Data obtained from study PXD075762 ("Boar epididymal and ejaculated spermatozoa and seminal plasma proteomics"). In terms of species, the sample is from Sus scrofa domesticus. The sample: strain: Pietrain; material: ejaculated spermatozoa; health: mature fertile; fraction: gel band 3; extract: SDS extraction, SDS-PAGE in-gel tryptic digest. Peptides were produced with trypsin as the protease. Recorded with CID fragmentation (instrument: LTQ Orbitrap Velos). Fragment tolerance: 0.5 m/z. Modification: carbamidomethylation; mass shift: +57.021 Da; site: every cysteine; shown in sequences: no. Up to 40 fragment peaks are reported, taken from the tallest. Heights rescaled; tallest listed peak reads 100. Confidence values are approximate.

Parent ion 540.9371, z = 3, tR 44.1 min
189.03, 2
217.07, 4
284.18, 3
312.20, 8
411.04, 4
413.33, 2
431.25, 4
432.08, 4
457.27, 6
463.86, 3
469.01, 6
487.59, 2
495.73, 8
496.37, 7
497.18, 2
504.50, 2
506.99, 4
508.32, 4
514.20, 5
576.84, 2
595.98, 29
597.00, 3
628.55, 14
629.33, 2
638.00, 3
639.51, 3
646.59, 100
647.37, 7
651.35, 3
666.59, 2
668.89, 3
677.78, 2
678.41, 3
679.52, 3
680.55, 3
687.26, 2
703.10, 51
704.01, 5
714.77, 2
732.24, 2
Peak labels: y11^2 646.59 | y12^2 703.10 | y10^2 595.98 | y8^2 495.73 | b3-H2O 312.20 | b2 217.07 | b4 431.25
Rank 1: DTITTVQFPGDRDR, probable, 90%
Monoisotopic mass: 1619.7903 Da
Precursor mass error: -0.5 ppm
Backbone bonds with an ion: 4 of 13
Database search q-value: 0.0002
Measured neutral mass: 1619.789 Da